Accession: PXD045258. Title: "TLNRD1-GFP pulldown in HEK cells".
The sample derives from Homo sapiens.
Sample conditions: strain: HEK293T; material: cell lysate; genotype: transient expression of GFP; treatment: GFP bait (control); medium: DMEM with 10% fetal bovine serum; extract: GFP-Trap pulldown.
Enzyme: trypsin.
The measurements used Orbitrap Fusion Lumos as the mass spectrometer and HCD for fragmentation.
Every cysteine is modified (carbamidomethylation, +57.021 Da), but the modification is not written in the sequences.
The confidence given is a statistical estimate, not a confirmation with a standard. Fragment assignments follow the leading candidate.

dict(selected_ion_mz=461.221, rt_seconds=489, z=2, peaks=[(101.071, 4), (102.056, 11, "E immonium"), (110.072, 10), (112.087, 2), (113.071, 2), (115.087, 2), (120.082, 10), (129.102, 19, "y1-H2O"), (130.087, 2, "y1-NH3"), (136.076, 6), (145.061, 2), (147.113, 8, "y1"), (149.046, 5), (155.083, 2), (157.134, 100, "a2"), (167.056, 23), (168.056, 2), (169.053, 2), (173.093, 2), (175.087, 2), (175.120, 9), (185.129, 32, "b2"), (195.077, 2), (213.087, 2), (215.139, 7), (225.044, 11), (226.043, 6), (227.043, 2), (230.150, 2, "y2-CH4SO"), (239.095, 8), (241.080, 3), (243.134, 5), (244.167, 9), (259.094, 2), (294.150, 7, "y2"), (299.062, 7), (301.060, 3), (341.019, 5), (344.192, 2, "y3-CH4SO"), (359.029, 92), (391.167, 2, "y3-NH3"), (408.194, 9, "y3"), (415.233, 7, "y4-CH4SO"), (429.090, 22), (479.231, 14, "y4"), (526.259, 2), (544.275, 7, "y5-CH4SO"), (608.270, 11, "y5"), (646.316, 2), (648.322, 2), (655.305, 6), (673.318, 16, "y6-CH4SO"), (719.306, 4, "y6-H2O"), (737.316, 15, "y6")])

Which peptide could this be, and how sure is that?
* ALEEANM[+15.9949]K | near certain

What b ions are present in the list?
b2.

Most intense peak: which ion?
Ion a2 is the peak at m/z 157.134: the first 2 residues (AL), charge 1+, minus CO.

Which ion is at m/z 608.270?
What appears at m/z 608.270 is y5, namely the last 5 residues (EANMK), charge 1+.